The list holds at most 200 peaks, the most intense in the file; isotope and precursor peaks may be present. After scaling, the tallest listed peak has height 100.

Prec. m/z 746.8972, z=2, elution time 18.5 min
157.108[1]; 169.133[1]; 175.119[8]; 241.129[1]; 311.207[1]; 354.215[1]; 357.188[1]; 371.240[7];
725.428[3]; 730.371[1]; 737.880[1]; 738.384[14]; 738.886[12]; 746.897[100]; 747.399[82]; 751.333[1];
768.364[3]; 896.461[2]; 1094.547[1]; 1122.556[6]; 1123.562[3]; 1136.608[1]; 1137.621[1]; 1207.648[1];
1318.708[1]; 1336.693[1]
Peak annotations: 175.119 = y1 +R; 371.240 = y3 +PV; 725.428 = y6 +KPE; 1136.608 = y10; 1207.648 = y11 +A; 1336.693 = y12 +E; 357.188 = b3 +REA; 768.364 = b7; 896.461 = b8 +K; 1122.556 = b10 +PE; 157.108 = y1-H2O; 354.215 = y3-NH3; 751.333 = b7-NH3; 738.384 = p-NH3^2; 746.897 = p^2; 738.886 = p-NH3^2 iso1; 747.399 = p^2 iso1; 1123.562 = b10 iso1
Match: REAPQGEKPEPVR
Confidence: firm, 99%
Monoisotopic mass: 1491.7794 Da; Intensity explained: 97%; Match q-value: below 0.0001; Precursor neutral mass: 1491.780 Da

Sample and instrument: Sample from Arabidopsis thaliana. Sample details: material: seedlings; genotype: expressing LTi6b-GFP; treatment: control bait LTi6b-GFP; time: 10 days old; extract: GFP-Trap immunoprecipitation, on-bead trypsin digest. The protease used was trypsin. Spectra were recorded on Q Exactive using HCD fragmentation.